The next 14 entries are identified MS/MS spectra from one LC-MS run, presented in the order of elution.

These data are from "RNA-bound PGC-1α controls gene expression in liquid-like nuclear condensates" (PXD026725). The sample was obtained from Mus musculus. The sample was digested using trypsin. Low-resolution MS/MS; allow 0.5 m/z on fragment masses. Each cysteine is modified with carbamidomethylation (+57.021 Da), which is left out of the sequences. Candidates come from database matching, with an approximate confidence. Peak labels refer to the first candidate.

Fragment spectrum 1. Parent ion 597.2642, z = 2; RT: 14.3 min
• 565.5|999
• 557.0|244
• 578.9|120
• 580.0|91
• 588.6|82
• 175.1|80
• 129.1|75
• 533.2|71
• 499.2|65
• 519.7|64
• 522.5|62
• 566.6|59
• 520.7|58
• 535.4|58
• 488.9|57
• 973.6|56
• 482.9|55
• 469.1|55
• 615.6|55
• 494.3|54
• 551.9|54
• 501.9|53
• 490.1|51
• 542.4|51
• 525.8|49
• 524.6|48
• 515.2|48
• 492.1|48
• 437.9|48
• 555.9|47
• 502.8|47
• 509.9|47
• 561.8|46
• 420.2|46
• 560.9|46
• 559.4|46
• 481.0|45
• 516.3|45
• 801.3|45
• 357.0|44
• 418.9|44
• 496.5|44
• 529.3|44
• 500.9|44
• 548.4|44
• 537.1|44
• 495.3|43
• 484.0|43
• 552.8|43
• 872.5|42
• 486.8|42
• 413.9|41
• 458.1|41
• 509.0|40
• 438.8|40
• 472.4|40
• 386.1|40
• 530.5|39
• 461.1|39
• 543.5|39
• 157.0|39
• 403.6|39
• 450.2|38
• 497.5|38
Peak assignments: p-H2O++ (588.6), y1 (175.1), a1 (129.1), b6 (801.3), b7 (872.5), a3 (386.1)
Best candidate: RQEEEEAM[+15.9949]R 90%
Organism: Mus musculus

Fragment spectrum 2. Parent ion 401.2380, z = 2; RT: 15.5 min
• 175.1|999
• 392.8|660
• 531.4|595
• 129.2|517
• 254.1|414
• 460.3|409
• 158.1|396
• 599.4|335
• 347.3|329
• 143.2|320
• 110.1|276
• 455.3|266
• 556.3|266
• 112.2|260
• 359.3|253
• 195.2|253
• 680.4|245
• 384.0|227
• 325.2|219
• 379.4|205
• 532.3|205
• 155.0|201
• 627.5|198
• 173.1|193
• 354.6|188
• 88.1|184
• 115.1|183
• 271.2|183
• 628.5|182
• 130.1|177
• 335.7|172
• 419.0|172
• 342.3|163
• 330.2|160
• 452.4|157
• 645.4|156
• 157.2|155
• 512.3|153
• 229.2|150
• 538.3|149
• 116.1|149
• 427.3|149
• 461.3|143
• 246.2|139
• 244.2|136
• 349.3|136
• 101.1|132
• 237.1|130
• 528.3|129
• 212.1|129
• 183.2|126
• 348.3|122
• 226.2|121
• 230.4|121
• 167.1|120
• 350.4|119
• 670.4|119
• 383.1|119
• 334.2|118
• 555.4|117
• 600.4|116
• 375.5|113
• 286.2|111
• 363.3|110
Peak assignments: y1 (175.1), y5 (531.4), b2-NH3 (254.1), y4 (460.3), y1-NH3 (158.1), y3 (347.3), b4 (455.3), b5 (556.3), b3-NH3 (325.2), y5 13C (532.3), b6 (627.5), b2 (271.2), b3 (342.3), y3-NH3 (330.2), y1-H2O (157.2), y2-NH3 (229.2), b5-H2O (538.3), y4 13C (461.3), y2 (246.2), y6-NH3 (670.4)
Best candidate: NRAITAR 99%
Organism: Mus musculus

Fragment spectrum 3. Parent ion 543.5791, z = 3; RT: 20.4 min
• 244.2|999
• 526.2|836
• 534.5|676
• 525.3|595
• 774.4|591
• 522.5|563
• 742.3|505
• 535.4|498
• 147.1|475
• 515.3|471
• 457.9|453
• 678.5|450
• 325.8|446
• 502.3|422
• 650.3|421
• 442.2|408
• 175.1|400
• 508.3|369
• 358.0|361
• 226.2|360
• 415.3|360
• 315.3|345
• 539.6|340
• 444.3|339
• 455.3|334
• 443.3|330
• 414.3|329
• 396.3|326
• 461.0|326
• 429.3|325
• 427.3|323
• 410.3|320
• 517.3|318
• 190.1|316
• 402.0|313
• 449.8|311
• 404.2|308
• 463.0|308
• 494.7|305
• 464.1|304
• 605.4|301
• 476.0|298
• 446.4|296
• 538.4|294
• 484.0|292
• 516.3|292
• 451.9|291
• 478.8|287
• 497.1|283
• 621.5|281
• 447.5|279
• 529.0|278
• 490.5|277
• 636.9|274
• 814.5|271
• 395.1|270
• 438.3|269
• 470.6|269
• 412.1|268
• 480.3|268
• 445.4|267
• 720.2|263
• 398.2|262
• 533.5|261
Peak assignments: y2 (244.2), y7 (774.4), b6 (742.3), y1 (147.1), y2-H2O (226.2), y3 (315.3), y4 (444.3), b1 (190.1), y11++ (605.4), b9++ (529.0), y13++ (720.2)
Best candidate: [+42.0106]-M[+15.9949]DDKGHLSNEEAPK 99%
Organism: Mus musculus

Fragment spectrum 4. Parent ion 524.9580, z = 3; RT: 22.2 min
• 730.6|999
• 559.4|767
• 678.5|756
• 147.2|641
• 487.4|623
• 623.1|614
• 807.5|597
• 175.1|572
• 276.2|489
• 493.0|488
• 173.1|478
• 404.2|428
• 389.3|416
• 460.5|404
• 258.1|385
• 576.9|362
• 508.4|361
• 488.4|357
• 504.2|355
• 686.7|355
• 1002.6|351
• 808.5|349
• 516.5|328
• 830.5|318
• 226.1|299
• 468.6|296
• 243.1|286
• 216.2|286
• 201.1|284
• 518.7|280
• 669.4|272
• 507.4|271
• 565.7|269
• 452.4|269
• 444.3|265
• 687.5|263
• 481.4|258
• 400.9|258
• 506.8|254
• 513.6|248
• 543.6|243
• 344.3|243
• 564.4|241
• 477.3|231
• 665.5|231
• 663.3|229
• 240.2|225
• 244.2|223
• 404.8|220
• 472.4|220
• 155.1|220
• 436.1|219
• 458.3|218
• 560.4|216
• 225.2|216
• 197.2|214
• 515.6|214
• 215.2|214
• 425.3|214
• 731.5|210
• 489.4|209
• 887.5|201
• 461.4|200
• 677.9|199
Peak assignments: y13++ (730.6), y5 (559.4), y1 (147.2), y13+++ (487.4), y11++ (623.1), y2 (276.2), a2 (173.1), y3 (389.3), y4 (488.4), y9 (1002.6), b2 (201.1), b6-NH3 or y6-H2O (669.4), y6 (687.5), b10++ (543.6), y5 13C (560.4), b4-H2O (425.3), y8 (887.5)
Best candidate: LSQNKDEAKAVIEK 99%
Organism: Mus musculus

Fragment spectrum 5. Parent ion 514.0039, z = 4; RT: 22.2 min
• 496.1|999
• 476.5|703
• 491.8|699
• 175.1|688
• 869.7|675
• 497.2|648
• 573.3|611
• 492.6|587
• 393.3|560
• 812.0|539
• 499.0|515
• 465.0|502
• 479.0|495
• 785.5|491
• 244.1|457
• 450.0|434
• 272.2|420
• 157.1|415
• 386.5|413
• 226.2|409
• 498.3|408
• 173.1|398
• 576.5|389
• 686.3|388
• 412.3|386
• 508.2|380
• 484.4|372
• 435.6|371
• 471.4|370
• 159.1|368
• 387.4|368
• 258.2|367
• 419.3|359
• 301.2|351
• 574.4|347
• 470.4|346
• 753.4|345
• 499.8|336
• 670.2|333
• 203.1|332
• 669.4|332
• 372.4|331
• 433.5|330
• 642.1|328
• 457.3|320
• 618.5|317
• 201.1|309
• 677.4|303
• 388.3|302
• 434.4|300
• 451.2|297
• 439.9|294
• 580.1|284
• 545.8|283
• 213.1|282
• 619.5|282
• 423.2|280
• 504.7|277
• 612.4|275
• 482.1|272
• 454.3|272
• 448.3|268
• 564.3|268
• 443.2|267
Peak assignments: y17++ (869.7), y6 (573.3), y16++ (812.0), y2 (244.1), a2 (173.1), b11++ (576.5), y7 (686.3), b2 (201.1), y17+++ (580.1)
Best candidate: LSDDGNVAHKNSELGQGSPK 99%
Organism: Mus musculus

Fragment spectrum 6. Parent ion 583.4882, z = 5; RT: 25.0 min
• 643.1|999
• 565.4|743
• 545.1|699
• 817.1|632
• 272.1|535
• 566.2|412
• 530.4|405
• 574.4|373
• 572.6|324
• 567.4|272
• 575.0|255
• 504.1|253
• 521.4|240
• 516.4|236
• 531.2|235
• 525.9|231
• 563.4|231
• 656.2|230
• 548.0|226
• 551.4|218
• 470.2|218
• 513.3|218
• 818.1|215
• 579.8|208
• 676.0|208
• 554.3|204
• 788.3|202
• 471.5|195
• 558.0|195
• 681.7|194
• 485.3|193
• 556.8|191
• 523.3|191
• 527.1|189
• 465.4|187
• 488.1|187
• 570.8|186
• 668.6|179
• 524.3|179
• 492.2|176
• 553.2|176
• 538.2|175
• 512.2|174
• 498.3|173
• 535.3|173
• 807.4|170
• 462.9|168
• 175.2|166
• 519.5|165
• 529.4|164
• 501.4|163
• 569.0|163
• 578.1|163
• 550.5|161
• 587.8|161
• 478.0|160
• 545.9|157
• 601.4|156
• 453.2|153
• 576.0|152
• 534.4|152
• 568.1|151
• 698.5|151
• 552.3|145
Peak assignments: y12++ (643.1), y16+++ (545.1), y16++ (817.1), y2 (272.1), y10++ (530.4), y1 (175.2)
Best candidate: M[+15.9949]PGGPKPGGGPGM[+15.9949]GAPGGHPKPPHRGGGEPR 90%
Organism: Mus musculus

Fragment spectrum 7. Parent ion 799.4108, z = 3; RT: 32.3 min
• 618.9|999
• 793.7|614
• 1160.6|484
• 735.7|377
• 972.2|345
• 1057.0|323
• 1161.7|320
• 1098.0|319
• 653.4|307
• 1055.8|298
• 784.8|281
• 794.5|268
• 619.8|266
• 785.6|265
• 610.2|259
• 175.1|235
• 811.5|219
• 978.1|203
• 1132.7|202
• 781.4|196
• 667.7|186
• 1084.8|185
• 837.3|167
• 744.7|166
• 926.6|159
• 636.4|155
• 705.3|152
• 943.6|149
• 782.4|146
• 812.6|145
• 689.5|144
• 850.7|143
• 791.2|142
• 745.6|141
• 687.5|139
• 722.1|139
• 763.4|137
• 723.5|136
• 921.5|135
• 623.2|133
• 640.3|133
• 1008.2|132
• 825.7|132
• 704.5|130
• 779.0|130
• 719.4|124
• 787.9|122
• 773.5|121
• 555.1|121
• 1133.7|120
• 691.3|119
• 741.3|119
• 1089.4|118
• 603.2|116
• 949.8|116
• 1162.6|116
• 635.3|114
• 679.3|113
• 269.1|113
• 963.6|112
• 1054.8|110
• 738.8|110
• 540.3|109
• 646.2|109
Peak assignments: y13++ (618.9), b14 (1160.6), b17++ or b26-H2O+++ (735.7), b14 13C (1161.7), y7 (653.4), y1 (175.1), y9 (811.5), b23++ (978.1), y10 (926.6), y7-NH3 (636.4), y9 13C (812.6), y18++ (825.7), b22++ (949.8), b4 (269.1)
Best candidate: GGPGPAGPRGVAGEPGRDGTPGGPGIR 90%
Organism: Mus musculus

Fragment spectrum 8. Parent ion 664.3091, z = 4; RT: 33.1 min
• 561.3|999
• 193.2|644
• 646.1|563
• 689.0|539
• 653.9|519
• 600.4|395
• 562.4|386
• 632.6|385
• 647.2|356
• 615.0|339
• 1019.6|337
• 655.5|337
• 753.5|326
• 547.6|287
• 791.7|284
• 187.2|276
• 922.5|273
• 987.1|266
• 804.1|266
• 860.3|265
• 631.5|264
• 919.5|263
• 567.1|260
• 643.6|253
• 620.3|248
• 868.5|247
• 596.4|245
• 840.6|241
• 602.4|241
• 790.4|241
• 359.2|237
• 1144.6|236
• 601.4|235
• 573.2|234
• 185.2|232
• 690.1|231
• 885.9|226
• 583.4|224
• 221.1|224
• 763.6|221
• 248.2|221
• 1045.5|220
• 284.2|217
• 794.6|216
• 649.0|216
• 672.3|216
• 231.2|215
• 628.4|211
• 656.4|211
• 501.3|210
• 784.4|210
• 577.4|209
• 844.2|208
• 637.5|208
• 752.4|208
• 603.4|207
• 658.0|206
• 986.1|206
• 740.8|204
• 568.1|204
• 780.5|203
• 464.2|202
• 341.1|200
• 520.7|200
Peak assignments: y5 (561.3), b11++ (653.9), y5 13C (562.4), b13++ (753.5), b14++ (804.1), y8 (919.5), b15++ (868.5), b10++ (596.4), y7 (790.4), y3-H2O (359.2), y2 (248.2), y6-NH3 (672.3), y2-NH3 (231.2), b4 (501.3), y4 (464.2)
Best candidate: KKPFM[+15.9949]LDEEGDAQTEETQPSETK 99%
Organism: Mus musculus

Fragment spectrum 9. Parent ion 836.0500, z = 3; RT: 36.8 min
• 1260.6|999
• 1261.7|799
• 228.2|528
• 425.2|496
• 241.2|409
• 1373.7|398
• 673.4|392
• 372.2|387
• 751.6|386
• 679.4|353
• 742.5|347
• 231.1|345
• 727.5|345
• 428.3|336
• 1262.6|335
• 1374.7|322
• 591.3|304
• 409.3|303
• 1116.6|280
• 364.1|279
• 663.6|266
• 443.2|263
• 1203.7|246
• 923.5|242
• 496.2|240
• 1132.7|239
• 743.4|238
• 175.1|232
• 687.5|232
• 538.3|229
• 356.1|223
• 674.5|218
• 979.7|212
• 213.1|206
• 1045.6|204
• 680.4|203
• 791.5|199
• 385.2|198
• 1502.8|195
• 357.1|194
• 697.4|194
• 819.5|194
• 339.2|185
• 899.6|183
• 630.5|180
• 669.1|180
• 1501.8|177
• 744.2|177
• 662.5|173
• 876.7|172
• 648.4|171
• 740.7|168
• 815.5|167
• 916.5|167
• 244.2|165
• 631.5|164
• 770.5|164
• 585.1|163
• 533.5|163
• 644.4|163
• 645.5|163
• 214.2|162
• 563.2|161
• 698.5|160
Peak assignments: y11 (1260.6), y11 13C (1261.7), b2-H2O (241.2), y12 (1373.7), y5 (673.4), y13++ (751.6), y13-H2O++ (742.5), a2 (231.1), y12 13C (1374.7), y9 (1116.6), b4-H2O (443.2), y10 (1203.7), y17++ (923.5), y12++ (687.5), b3-H2O (356.1), y5 13C (674.5), y8 (1045.6), y13 13C (1502.8), y7-NH3 (899.6), y13 (1501.8), y7 (916.5), y6-H2O (770.5)
Best candidate: EEDSAETGSVQIGSAEQDRPLCK 90%
Organism: Mus musculus

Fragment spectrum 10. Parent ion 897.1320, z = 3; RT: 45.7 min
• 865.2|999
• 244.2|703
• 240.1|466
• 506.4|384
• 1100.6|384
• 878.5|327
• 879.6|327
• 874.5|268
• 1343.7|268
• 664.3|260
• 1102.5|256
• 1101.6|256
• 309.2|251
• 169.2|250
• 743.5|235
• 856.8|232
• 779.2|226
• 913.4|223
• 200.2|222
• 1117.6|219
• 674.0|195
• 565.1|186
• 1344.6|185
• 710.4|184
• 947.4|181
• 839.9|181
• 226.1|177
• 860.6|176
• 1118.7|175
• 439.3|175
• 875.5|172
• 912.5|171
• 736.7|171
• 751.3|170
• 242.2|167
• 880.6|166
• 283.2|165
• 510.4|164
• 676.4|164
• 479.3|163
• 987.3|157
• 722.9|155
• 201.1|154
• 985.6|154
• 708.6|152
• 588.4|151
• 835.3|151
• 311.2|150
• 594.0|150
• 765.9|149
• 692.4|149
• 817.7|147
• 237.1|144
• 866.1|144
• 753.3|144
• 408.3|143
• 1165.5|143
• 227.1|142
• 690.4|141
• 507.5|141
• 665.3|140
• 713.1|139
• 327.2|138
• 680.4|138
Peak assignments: y2 (244.2), y4 (506.4), b13-NH3 or y10-NH3 (1100.6), b10 (878.5), y12 (1343.7), y6 (664.3), y14++ (743.5), y7 (779.2), y10 or b13 (1117.6), b16++ (674.0), y12 13C (1344.6), b8 (710.4), b5-H2O (479.3), b19++ (835.3), b14-H2O++ (594.0), b8-H2O (692.4), y4 13C (507.5), y6 13C (665.3)
Best candidate: EAAKPAAAPAPAASAAPEPLKDSAFDPK 90%
Organism: Mus musculus

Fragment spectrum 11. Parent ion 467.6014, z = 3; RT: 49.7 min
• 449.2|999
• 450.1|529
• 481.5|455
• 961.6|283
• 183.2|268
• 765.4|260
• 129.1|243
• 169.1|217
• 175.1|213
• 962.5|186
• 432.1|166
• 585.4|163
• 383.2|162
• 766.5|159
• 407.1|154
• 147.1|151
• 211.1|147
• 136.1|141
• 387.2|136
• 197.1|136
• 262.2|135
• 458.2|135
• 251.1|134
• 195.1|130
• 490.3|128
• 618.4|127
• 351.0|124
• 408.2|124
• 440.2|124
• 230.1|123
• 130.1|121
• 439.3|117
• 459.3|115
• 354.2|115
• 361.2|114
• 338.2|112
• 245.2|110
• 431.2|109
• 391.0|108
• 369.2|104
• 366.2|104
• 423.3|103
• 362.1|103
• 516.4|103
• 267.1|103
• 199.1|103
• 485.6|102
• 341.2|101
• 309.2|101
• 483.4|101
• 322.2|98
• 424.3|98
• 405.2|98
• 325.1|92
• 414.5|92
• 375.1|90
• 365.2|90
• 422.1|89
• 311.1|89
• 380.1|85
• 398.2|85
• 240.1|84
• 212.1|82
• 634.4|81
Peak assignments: y8++ (481.5), y8 (961.6), y6 (765.4), y1 (175.1), y8 13C (962.5), y6++ or b7-H2O++ (383.2), y6 13C (766.5), y2 (262.2), y4 (490.3), y5 (618.4), b4 (440.2), b2 (230.1), b4-NH3 (423.3), b3-H2O (309.2)
Best candidate: TQPLPVFKVESR 99%
Organism: Mus musculus

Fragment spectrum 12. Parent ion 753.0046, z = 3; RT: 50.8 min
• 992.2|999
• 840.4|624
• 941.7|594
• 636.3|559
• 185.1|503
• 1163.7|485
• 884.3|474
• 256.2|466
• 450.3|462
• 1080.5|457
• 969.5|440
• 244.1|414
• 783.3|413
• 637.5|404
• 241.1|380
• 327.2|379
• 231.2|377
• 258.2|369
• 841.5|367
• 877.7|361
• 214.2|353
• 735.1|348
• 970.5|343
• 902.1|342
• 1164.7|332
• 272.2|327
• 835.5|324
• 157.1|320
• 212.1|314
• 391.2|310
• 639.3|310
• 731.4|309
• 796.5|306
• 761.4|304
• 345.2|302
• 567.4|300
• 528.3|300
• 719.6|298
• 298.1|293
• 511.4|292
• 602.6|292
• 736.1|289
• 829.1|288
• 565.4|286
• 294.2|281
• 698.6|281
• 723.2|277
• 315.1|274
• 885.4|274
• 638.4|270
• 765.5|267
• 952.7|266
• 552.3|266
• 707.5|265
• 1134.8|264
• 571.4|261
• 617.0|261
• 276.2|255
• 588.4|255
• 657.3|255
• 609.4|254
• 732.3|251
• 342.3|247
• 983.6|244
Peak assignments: y8 (840.4), y6 (636.3), y4 (450.3), y9 (969.5), y7 (783.3), b4-H2O (241.1), y8 13C (841.5), y9 13C (970.5), y16++ (835.5), b5-H2O (298.1), y5 (565.4), y7-H2O (765.5), b9 (588.4)
Best candidate: GGGSGGGTGGGVTEEQEGFADGFVK 90%
Organism: Mus musculus

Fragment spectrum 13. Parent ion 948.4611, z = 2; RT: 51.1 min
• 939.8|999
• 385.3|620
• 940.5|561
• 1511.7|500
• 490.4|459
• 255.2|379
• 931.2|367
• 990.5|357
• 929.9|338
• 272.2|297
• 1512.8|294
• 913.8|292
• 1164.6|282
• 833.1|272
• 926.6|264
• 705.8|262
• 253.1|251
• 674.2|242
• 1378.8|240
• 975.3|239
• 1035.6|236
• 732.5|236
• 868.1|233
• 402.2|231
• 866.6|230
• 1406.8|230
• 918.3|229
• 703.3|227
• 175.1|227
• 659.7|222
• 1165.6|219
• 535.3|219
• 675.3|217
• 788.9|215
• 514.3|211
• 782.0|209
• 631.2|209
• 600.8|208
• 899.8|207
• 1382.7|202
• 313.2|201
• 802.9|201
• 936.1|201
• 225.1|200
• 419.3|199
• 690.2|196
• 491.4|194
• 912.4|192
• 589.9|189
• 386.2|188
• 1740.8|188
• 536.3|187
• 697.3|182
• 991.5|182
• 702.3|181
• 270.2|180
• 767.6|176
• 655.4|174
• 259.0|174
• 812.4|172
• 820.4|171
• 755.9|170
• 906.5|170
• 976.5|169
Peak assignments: p-H2O++ (939.8), b3 (385.3), y12 (1511.7), y4 (490.4), y2-NH3 (255.2), y8 (990.5), y2 (272.2), y12 13C (1512.8), b9 (1164.6), a11 (1378.8), b8 (1035.6), y6 (732.5), y3-NH3 (402.2), b11 (1406.8), y1 (175.1), b9 13C (1165.6), b4 (514.3), y11 (1382.7), y3 (419.3), y4 13C (491.4), b3 13C (386.2), y8 13C (991.5), b2 (270.2), b7 (906.5)
Best candidate: RLDEYTQEEIEAFPR 99%
Organism: Mus musculus

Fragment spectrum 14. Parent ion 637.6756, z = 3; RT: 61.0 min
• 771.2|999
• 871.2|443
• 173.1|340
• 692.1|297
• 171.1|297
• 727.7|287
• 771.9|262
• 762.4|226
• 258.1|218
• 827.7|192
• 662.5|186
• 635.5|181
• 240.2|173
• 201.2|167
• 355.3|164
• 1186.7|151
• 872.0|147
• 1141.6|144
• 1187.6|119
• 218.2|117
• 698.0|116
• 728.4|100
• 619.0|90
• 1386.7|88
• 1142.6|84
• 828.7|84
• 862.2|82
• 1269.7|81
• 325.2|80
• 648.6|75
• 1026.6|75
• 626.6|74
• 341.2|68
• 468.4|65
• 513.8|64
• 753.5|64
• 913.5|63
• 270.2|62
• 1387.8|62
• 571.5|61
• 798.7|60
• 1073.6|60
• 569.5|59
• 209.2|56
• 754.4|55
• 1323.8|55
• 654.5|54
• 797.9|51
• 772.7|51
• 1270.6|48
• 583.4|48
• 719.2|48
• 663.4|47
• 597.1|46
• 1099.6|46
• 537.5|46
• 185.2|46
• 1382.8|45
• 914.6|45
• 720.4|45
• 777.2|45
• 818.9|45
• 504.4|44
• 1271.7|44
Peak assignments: y13++ (771.2), y15++ (871.2), y11++ (692.1), b2 (171.1), y12++ (727.7), b3 (258.1), y14++ (827.7), y10++ (635.5), b3-H2O (240.2), y2-NH3 (201.2), y3 (355.3), y9 (1141.6), y2 (218.2), y16+++ (619.0), y9 13C (1142.6), y10 (1269.7), y8 (1026.6), y4 (468.4), y8++ (513.8), y6 (753.5), y7 (913.5), y10 13C (1270.6), y11 (1382.8), y7 13C (914.6)
Best candidate: GLSLSALQDLCRELHAK 99%
Organism: Mus musculus